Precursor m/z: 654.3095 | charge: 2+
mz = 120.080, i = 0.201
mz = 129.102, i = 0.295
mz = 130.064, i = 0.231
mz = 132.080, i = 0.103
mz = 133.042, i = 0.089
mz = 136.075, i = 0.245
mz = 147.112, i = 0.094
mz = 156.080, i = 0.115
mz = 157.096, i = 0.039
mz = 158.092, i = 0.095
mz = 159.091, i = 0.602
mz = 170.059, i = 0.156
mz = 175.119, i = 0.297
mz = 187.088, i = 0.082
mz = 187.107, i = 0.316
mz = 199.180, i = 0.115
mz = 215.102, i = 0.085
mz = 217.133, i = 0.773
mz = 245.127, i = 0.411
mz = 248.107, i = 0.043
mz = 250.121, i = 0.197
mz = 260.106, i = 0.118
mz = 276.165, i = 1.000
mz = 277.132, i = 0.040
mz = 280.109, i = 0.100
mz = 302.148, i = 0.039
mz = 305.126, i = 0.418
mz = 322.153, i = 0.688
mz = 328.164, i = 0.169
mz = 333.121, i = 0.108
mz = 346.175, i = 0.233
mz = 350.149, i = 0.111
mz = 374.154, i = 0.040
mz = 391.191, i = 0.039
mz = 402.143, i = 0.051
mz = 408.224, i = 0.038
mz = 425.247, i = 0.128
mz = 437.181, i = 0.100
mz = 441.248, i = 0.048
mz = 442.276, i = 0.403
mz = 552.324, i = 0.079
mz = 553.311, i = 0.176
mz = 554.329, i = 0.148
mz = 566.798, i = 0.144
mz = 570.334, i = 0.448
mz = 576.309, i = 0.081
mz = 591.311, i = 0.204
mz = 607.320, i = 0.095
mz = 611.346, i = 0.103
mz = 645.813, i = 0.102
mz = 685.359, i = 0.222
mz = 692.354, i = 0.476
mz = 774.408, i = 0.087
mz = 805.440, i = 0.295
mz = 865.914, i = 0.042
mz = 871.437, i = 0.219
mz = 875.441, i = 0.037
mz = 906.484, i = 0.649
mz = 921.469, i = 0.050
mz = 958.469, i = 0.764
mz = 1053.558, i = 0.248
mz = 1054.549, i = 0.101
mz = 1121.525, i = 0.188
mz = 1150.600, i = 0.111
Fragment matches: y(1) +R = 175.12; y(4) +PGL = 442.28; y(5) +Q = 570.33; y(6) +D = 685.36; y(7) +W = 871.44; y(8) +S = 958.47; y(9) +Y = 1121.53; b(2) +WY = 350.15; b(3) +S = 437.18; y(1)-NH3 = 158.09; y(4)-NH3 = 425.25; y(5)-NH3 = 553.31; a(2) = 322.15; immonium Y = 136.08; immonium W = 159.09
Possible peptides:
  WYSWDQPGLR (prob. 0.99)
PTMs: none; Monoisotopic mass: 1306.6095 Da; Matched intensity: 35%; Bonds covered: 7 of 9; Protein: NADH dehydrogenase [ubiquinone] 1 beta subcomplex subunit 8, mitochondrial (NDUFB8, O95169); Position in protein: 89-98; Protein's organism: Homo sapiens

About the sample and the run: Organism: Homo sapiens. Fragmentation: HCD.